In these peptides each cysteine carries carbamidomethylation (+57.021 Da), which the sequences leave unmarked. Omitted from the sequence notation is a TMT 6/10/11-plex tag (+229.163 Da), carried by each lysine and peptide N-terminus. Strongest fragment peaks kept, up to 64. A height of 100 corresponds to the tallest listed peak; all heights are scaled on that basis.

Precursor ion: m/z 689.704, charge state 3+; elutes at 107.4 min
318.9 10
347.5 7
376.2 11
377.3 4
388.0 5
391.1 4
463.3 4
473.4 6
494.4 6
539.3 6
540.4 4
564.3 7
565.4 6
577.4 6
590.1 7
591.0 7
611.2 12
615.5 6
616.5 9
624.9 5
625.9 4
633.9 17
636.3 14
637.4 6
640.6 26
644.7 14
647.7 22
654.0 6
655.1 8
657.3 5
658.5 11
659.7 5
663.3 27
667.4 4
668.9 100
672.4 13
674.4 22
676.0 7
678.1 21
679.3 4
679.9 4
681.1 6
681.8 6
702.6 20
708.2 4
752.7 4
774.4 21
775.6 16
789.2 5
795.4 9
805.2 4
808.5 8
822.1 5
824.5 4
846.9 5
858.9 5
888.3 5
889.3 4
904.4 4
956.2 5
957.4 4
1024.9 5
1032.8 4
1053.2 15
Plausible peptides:
1. FFEM(+15.99)IENHPLSTK (95%)
Share of listed intensity explained: 9% | Bonds covered: 3 of 12 | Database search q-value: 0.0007 | Source protein: Ubiquitin conjugation factor E4 B (UBE4B, O95155) | Observed mass: 2066.090 Da | Stretches of unproven order: F1-H8, P9-L10, S11-T12
Ions assigned:
m/z 376.2: y1+ +K
m/z 564.3: y3+ +ST
m/z 774.4: y5+ +PL
m/z 647.7: b8++

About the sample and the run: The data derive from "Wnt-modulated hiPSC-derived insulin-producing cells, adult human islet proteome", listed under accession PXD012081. The origin of the sample is Homo sapiens. Sample conditions: run type: fraction series; material: hiPSC-derived pancreatic endocrine cells and adult pancreatic islets (mixed in TMT pool); extract: basic pH reversed-phase peptide fraction. The enzyme used for digestion was trypsin. The peptide ions were fragmented by CID; the mass spectrometer was Orbitrap Fusion. Fragment m/z values are accurate only to about 0.5.